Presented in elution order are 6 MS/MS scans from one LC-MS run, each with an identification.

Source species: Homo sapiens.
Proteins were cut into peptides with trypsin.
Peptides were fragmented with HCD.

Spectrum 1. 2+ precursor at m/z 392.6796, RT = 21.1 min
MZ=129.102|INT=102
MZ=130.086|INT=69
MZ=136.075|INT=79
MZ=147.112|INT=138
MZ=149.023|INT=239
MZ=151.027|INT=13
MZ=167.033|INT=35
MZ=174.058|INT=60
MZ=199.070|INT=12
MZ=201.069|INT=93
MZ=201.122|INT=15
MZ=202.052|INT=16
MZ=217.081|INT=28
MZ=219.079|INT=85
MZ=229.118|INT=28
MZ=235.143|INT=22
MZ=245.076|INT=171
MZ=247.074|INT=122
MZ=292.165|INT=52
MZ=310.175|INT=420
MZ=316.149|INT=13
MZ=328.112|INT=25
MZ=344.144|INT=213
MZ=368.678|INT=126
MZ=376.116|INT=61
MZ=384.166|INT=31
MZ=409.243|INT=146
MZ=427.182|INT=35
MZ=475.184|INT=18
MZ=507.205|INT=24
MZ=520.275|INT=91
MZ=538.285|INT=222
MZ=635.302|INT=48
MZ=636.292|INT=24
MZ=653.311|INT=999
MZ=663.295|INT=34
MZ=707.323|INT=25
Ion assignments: 147.112 y1 | 310.175 y2 | 409.243 y3 | 538.285 y4 | 653.311 y5 | 247.074 b2 | 376.116 b3 | 475.184 b4 | 129.102 y1-H2O | 130.086 y1-NH3 | 292.165 y2-H2O | 520.275 y4-H2O | 635.302 y5-H2O | 219.079 a2 | 384.166 precursor-NH3++ | 201.122 EV-CO internal | 217.081 DE-CO internal | 229.118 EV internal | 245.076 DE internal | 344.144 DEV internal | 507.205 DEVY internal | 136.075 Imm-Y
Best candidate: MDEVYK
Probability correct: 0.99
Elemental formula: C34H53N7O12S
Error: -3.4 ppm
Protein match: 5'-nucleotidase (NT5E, P21589)
Protein positions: 489-494

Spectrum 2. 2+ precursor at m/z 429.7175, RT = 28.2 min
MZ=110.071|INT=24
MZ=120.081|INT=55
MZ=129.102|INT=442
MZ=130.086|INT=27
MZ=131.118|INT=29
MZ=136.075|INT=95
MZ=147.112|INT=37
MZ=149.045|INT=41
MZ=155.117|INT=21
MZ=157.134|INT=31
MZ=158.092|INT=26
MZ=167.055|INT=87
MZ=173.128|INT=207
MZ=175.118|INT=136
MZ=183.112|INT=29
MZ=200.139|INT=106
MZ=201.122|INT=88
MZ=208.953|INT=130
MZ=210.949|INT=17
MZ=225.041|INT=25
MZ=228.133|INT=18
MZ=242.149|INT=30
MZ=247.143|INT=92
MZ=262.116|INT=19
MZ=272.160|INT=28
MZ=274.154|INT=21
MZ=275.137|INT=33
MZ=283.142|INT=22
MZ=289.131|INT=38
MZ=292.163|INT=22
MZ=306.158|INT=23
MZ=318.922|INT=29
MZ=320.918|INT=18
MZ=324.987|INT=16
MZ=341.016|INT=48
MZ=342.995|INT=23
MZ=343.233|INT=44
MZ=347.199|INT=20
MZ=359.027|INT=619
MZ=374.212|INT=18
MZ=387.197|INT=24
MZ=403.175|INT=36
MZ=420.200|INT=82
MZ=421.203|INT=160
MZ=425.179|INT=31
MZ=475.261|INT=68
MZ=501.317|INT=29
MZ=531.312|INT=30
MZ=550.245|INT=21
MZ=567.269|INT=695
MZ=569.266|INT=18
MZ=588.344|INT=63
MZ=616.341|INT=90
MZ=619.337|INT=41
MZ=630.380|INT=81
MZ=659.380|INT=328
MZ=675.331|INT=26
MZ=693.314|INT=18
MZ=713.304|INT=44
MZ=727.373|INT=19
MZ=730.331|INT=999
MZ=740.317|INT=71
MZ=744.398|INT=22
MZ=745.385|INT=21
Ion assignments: 175.118 y1 | 306.158 y2 | 420.200 y3 | 567.269 y4 | 730.331 y5 | 292.163 b2 | 158.092 y1-NH3 | 289.131 y2-NH3 | 403.175 y3-NH3 | 550.245 y4-NH3 | 713.304 y5-NH3 | 274.154 b2-H2O | 275.137 b2-NH3 | 421.203 precursor-NH3++ | 262.116 FN internal | 425.179 YFN internal | 120.081 Imm-F | 136.075 Imm-Y
Best candidate: KYFNMR
Probability correct: 0.99
Elemental formula: C39H59N11O9S
Error: -1.6 ppm
Protein match: Monocarboxylate transporter 8 (SLC16A2, P36021)
Protein positions: 309-314

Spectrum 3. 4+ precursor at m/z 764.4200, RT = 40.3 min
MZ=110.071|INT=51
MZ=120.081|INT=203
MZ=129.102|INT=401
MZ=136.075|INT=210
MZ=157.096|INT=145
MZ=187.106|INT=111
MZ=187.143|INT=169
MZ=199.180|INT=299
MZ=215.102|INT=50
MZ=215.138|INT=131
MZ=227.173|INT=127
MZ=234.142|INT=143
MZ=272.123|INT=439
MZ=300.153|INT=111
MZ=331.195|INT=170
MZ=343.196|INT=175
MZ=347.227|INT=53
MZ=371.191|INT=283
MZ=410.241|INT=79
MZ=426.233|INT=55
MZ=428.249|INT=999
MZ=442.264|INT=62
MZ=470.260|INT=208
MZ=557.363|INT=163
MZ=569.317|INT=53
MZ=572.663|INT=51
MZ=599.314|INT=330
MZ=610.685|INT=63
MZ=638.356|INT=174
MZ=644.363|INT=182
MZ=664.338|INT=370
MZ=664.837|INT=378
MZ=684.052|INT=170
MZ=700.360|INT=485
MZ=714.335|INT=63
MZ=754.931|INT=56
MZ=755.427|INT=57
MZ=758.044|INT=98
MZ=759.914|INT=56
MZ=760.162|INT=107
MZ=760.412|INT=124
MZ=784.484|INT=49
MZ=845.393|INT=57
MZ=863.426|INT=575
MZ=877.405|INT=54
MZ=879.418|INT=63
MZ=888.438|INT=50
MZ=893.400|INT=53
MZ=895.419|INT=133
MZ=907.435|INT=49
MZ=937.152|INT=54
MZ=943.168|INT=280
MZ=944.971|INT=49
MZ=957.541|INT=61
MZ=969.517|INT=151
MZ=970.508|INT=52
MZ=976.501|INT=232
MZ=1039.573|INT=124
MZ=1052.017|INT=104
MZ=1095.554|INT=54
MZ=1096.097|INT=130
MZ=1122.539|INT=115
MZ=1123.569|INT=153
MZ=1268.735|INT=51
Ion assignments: 234.142 y2 | 331.195 y3 | 428.249 y4 | 599.314 y6 | 700.360 y7 | 863.426 y8 | 976.501 y9 | 1123.569 y10 | 888.438 y17++ | 943.168 y27+++ | 227.173 b2 | 572.663 b17+++ | 610.685 b18+++ | 644.363 b19+++ | 1039.573 b20++ | 129.102 y1-H2O | 157.096 y3-H2O++ | 410.241 y4-H2O | 879.418 y17-H2O++ | 957.541 b19-NH3++ | 199.180 a2 | 759.914 precursor-NH3++++ | 187.106 VD-CO internal | 215.102 VD internal | 272.123 GVD internal | 371.191 GVDV internal | 110.071 Imm-H | 120.081 Imm-F | 136.075 Imm-Y | 760.162 precursor-NH3++++ M+1 | 760.412 precursor-NH3++++ M+2
Best candidate: LIAQKVRGVDVVVGGHSNTFLYTGNPPSK at M+1
Probability correct: 0.90
Elemental formula: C137H221N39O40
Protein match: 5'-nucleotidase (NT5E, P21589)
Protein positions: 228-256

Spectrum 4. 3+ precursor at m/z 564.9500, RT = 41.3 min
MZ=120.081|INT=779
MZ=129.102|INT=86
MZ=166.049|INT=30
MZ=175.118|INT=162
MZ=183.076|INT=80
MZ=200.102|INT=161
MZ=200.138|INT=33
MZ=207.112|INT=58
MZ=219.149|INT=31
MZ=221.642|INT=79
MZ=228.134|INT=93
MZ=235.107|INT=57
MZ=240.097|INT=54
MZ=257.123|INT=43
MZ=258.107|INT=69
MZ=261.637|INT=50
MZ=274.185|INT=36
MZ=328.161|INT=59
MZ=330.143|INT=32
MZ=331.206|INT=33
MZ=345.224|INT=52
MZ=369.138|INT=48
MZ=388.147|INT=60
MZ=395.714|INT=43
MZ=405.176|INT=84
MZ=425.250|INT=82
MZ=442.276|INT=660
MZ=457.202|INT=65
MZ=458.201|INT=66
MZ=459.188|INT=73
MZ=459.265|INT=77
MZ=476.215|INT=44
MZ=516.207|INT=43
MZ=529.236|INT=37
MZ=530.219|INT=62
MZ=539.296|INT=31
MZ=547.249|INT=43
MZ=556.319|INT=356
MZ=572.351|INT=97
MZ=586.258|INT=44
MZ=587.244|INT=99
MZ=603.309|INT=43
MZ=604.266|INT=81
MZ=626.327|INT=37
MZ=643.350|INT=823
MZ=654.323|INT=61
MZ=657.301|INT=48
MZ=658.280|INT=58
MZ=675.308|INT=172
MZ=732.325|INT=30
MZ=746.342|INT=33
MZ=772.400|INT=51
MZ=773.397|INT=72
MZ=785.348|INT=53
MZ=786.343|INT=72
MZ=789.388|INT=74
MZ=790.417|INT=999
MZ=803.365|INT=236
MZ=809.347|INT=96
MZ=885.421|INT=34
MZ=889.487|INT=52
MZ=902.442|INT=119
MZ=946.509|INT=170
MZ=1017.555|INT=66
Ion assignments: 175.118 y1 | 274.185 y2 | 345.224 y3 | 442.276 y4 | 221.642 y4++ | 556.319 y5 | 643.350 y6 | 790.417 y7 | 395.714 y7++ | 889.487 y8 | 946.509 y9 | 200.102 b2 | 328.161 b3 | 457.202 b4 | 604.266 b5 | 675.308 b6 | 746.342 b7 | 803.365 b8 | 902.442 b9 | 425.250 y4-NH3 | 539.296 y5-NH3 | 626.327 y6-NH3 | 773.397 y7-NH3 | 183.076 b2-NH3 | 586.258 b5-H2O | 587.244 b5-NH3 | 657.301 b6-H2O | 658.280 b6-NH3 | 786.343 b8-NH3 | 207.112 FS-CO internal | 228.134 AGV internal | 235.107 FS internal | 240.097 QE-H2O internal | 257.123 QQ internal | 258.107 QE internal | 405.176 QEF internal | 476.215 QEFA internal | 120.081 Imm-F
Best candidate: AQQEFAAGVFSNPAVR at M+1
Probability correct: 0.90
Elemental formula: C75H114N22O23
Protein match: Secretory carrier-associated membrane protein 3 (SCAMP3, O14828)
Protein positions: 314-329

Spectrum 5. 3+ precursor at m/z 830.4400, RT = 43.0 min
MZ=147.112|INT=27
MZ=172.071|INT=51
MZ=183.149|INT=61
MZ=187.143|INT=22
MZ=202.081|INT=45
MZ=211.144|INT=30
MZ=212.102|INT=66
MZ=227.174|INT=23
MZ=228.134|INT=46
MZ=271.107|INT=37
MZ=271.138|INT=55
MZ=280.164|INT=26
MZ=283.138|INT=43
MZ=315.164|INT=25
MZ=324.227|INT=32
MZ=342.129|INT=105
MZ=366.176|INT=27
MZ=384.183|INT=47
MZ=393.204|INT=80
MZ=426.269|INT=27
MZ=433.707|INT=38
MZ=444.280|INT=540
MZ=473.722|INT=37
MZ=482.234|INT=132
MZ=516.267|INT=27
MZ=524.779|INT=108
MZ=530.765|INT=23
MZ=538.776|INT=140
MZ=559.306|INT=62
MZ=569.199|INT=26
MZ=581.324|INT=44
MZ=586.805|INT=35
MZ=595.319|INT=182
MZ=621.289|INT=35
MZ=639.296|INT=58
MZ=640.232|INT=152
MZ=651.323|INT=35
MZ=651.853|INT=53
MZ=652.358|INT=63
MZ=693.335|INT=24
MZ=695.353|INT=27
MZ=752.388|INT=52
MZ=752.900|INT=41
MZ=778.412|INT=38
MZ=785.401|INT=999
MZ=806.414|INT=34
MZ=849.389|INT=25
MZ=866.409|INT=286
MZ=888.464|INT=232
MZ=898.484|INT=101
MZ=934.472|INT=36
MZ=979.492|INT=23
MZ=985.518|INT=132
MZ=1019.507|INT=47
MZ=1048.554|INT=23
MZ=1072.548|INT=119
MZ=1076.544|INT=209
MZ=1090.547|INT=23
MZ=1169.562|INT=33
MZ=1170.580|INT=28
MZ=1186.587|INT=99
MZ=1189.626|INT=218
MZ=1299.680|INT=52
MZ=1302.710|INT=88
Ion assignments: 147.112 y1 | 444.280 y4 | 559.306 y5 | 785.401 y7 | 393.204 y7++ | 898.484 y8 | 985.518 y9 | 1072.548 y10 | 1186.587 y11 | 1299.680 y12 | 172.071 b2 | 271.138 b3 | 866.409 b9 | 433.707 b9++ | 482.234 b10++ | 1076.544 b11 | 538.776 b11++ | 1189.626 b12 | 595.319 b12++ | 1302.710 b13 | 651.853 b13++ | 426.269 y4-H2O | 1169.562 y11-NH3 | 849.389 b9-NH3 | 473.722 b10-NH3++ | 586.805 b12-NH3++ | 1048.554 a11 | 183.149 PI-CO internal | 202.081 NS internal | 211.144 PI internal | 212.102 NP internal | 227.174 IL internal | 228.134 LN internal | 315.164 LNS internal | 324.227 PIL internal | 342.129 PED internal | 639.296 PEDPSI internal | 652.358 b13++ M+1
Best candidate: GNVISSHGNPILLNSSIPEDPSIK at M+1
Probability correct: 0.90
Elemental formula: C108H178N30O37
Protein match: 5'-nucleotidase (NT5E, P21589)
Protein positions: 298-321

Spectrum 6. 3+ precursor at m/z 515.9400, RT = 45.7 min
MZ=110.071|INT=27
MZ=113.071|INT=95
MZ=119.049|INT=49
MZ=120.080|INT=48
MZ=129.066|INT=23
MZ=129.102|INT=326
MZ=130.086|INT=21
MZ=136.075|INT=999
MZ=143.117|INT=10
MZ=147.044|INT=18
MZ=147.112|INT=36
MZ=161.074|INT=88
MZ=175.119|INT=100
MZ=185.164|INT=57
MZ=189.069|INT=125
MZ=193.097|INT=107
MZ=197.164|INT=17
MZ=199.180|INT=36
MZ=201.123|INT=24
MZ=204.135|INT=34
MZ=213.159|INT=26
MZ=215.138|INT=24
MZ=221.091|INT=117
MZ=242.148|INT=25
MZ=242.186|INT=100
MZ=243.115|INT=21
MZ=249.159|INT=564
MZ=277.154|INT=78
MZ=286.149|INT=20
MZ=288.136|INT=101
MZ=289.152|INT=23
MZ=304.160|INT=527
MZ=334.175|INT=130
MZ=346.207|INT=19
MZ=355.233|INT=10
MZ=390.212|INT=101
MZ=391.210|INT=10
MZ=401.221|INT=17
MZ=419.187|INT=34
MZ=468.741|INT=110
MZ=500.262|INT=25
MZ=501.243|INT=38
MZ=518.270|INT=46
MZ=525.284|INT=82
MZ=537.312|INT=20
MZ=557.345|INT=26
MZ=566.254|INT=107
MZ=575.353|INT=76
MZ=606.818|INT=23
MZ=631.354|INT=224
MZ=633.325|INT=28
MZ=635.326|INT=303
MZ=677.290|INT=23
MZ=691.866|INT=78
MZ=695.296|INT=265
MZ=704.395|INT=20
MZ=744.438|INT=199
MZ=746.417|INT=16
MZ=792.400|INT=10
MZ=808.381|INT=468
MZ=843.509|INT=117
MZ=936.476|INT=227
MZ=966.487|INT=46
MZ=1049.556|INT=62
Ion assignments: 175.119 y1 | 304.160 y2 | 419.187 y3 | 566.254 y4 | 695.296 y5 | 808.381 y6 | 936.476 y7 | 468.741 y7++ | 1049.556 y8 | 525.284 y8++ | 606.818 y9++ | 635.326 y10++ | 691.866 y11++ | 277.154 b2 | 334.175 b3 | 286.149 y2-H2O | 677.290 y5-H2O | 249.159 a2 | 193.097 GY-CO internal | 221.091 GY internal | 242.186 LK internal | 120.080 Imm-F | 136.075 Imm-Y
Best candidate: YLGYLKIEFDER
Probability correct: 0.90
Elemental formula: C73H108N16O21
Error: +6.9 ppm
Protein match: 5'-nucleotidase (NT5E, P21589)
Protein positions: 286-297